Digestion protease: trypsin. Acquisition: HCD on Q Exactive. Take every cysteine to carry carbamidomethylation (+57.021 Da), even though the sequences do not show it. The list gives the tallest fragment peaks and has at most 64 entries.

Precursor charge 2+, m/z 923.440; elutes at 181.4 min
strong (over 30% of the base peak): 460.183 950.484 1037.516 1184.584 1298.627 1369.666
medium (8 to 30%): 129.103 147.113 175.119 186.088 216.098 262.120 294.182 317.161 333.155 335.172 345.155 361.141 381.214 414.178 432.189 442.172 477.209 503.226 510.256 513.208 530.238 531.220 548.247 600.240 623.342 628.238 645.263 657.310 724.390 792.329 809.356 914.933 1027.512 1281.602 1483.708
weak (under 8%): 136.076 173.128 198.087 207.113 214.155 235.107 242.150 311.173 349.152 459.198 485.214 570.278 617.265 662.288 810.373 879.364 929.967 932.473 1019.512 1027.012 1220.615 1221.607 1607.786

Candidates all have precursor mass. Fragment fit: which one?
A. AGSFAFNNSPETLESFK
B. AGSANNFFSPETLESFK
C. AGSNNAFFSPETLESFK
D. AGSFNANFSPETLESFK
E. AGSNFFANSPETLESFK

Pick D, AGSFNANFSPETLESFK. b and y ions matched in the spectrum: 11 for A, 12 for B, 12 for C, 17 for D and 12 for E.

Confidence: secure
Fragment matches: 129.103 = y1-H2O, 147.113 = y1, 186.088 = int(NA), 198.087 = b3-H2O, 207.113 = int(SF-CO), 216.098 = b3, 235.107 = int(SF), 262.120 = int(FN), 294.182 = y2, 333.155 = int(FNA), 345.155 = b4-H2O, 349.152 = int(SFN), 381.214 = y3, 459.198 = b5-H2O, 460.183 = b5-NH3, 477.209 = b5, 510.256 = y4, 530.238 = b6-H2O, 531.220 = b6-NH3, 548.247 = b6, 570.278 = int(PETLE), 623.342 = y5, 645.263 = b7-NH3, 657.310 = int(PETLES), 662.288 = b7, 724.390 = y6, 792.329 = b8-NH3, 809.356 = b8, 879.364 = b9-NH3, 932.473 = y8-H2O, 950.484 = y8, 1019.512 = y9-H2O, 1037.516 = y9, 1184.584 = y10, 1281.602 = y11-NH3, 1298.627 = y11, 1369.666 = y12, 1483.708 = y13